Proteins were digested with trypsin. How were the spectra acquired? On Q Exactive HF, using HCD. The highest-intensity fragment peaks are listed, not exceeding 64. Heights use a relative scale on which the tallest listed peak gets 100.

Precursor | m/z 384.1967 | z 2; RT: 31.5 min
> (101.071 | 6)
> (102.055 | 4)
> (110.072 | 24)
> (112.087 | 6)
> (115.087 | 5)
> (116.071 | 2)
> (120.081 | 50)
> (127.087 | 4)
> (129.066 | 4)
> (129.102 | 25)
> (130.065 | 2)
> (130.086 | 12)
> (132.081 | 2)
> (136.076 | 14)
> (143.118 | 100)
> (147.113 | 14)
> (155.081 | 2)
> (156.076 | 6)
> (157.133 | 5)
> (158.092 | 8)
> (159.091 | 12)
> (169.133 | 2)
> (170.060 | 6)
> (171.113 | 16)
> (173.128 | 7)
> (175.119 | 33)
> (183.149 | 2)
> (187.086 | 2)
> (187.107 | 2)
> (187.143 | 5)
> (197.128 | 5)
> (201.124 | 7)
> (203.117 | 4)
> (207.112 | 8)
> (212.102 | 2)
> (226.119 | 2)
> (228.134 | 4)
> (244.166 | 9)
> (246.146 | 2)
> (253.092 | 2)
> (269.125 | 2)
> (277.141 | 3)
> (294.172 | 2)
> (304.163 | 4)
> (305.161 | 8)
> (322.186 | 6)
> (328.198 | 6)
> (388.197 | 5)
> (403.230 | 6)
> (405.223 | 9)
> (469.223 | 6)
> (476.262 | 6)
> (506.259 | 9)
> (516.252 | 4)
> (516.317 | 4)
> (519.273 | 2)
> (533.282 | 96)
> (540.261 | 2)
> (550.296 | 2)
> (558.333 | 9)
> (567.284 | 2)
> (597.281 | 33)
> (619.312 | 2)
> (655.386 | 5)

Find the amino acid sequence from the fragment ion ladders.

For precursor m/z 384.1967 and charge 2+: neutral mass 766.379 Da.

y series, read from the C-terminus, beginning at water plus a proton (19.018):
y1 175.119: +156.101 = R
y2 322.186: +147.067 = F
y3 469.223: +147.037 = M(+15.99)
y4 540.261: +71.038 = A
y5 597.281: +57.020 = G
Remaining mass between the last y ion and MH+: 170.11 = tentatively A + V, or G + L/I, order unknown

b series | from N-terminus | start H+ (1.007):
b2 171.113: +170.106 = tentatively A + V, or G + L/I, order unknown
b3 228.134: +57.021 = G

Partial sequence: [170.106 Da]GAM[+15.9949]FR.

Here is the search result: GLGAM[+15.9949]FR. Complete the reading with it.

- GL: calculated 170.106, observed 170.106
Whole peptide: calculated 766.380 Da, measured 766.379.

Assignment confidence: 99%
Annotated peaks:
m/z 143.118: a2
m/z 533.282: y5-CH4SO
m/z 120.081: F immonium
m/z 597.281: y5
m/z 175.119: y1
m/z 171.113: b2
m/z 405.223: y3-CH4SO
m/z 158.092: y1-NH3
m/z 305.161: y2-NH3
m/z 469.223: y3
m/z 112.087: R-NH3 immonium
m/z 322.186: y2
m/z 101.071: int. GA-CO
m/z 476.262: y4-CH4SO
m/z 129.066: int. GA
m/z 228.134: b3
m/z 540.261: y4